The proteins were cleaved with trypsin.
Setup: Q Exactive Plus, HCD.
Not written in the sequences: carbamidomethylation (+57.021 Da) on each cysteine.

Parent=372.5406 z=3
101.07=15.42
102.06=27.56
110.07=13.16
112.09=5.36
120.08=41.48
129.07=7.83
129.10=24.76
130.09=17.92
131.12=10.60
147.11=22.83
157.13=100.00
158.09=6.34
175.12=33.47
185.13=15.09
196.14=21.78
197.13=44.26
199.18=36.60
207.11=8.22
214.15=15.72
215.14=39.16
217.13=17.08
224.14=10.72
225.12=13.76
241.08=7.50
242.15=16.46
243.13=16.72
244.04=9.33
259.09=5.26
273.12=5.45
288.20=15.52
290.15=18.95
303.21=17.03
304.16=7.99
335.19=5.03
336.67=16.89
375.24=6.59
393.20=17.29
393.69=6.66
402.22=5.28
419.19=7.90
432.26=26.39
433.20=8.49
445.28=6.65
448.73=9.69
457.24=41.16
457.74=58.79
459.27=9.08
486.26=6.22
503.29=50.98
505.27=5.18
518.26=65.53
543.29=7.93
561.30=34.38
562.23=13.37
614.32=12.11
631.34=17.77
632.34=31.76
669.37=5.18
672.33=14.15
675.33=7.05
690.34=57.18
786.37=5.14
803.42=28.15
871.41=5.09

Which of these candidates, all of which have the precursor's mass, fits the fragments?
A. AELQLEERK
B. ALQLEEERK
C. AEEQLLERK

ALQLEEERK (B). Count of matched b and y ions: 4 for A, 8 for B and 3 for C.

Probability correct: 99%
Marked peaks: a2 157.13, y7-NH3^2 457.74, y5 690.34, y7-H2O^2 457.24, y4 561.30, y6 803.42, immonium E 102.06, y3 432.26, y1-H2O 129.10, y1 147.11, y1-NH3 130.09, y2 303.21, y5-H2O^2 336.67, immonium Q 101.07, b2 185.13, y5-H2O 672.33, y4-H2O 543.29, immonium R-NH3 112.09, y6^2 402.22